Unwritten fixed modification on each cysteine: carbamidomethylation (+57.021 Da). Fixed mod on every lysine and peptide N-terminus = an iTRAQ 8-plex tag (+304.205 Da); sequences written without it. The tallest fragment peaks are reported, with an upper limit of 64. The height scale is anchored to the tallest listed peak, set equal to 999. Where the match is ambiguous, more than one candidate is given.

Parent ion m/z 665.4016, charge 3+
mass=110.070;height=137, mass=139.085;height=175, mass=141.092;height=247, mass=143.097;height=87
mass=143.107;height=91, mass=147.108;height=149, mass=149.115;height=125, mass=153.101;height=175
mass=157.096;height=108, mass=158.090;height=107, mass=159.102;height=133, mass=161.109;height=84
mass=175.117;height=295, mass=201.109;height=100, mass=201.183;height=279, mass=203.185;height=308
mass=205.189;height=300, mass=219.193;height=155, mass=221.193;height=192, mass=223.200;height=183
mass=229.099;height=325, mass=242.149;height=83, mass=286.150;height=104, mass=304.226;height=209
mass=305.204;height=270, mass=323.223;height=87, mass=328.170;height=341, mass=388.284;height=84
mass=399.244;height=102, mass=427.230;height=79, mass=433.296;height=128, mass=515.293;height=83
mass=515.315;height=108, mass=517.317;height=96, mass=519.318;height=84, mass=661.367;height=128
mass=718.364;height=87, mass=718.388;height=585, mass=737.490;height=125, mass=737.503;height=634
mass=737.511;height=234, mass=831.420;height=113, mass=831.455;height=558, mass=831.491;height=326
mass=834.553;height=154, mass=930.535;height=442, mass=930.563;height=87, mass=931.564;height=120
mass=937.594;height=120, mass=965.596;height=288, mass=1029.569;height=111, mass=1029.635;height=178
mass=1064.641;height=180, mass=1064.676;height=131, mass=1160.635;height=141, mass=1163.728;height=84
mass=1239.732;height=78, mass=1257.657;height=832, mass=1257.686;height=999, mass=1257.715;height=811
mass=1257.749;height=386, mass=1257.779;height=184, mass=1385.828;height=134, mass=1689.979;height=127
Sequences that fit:
#1 KPMVVLGSSALQR (0.99)
Modifications: only the fixed ones
Chemical formula: C74[13C]14H156N24[15N]2O23S
Calculated monoisotopic mass: 1993.1968 Da
Precursor error: -6.9 ppm
Matched intensity: 32%
Cleavages seen: 8 of 12
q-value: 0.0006
Taxon: Felis catus
Precursor neutral mass: 1993.183 Da
Assigned peaks:
y(1): 175.117
y(6): 661.367
y(7): 718.388
y(8): 831.455
y(9): 930.535
y(10)++: 515.315
y(11): 1160.635
y(12): 1257.686
b(1): 737.511
b(2): 834.553
b(3): 965.596
b(4): 1064.676
b(5): 1163.728
y(1)-NH3: 158.090
y(2)-NH3: 286.150
a(3): 937.594

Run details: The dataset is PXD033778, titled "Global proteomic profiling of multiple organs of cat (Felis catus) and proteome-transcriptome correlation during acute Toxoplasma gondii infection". The origin of the sample is Felis catus. Experimental condition: time: 7 days post-infection. enzyme=trypsin. Spectra were acquired on TripleTOF 5600.